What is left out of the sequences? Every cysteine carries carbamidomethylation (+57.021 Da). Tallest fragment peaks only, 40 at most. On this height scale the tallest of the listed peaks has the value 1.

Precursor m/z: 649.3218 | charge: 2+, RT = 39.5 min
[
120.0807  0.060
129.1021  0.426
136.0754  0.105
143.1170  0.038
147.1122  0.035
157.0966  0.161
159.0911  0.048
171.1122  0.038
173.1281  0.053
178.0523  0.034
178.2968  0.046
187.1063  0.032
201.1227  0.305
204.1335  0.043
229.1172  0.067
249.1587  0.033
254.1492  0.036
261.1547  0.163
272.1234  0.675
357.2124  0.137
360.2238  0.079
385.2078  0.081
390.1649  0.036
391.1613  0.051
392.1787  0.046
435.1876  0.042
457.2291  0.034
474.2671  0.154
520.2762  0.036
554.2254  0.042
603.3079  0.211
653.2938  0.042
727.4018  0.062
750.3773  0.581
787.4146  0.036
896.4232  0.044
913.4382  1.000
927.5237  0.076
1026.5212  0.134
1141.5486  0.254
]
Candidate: GVDIYFENVGGK, probability 99%
Elemental formula: C59H88N14O19
Calculated mass: 1296.6350 Da
Mass error: -4.6 ppm
Matched intensity: 87%
Specificity: one end was not made by the enzyme
Interpreted peaks: imm F at 120.0807; a2 at 129.1021; imm Y at 136.0754; y1 at 147.1122; b2 at 157.0966; y2-NH3 at 187.1063; int(DI-CO) at 201.1227; y2 at 204.1335; int(DI) at 229.1172; y3 at 261.1547; b3 at 272.1234; a4 at 357.2124; y4 at 360.2238; b4 at 385.2078; int(FEN) at 391.1613; int(DIY) at 392.1787; y5 at 474.2671; int(YFEN) at 554.2254; y6 at 603.3079; y7 at 750.3773; y8 at 913.4382; y9 at 1026.5212; y10 at 1141.5486

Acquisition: The proteins were cleaved with trypsin. Instrument: LTQ Orbitrap Elite; fragmentation: HCD.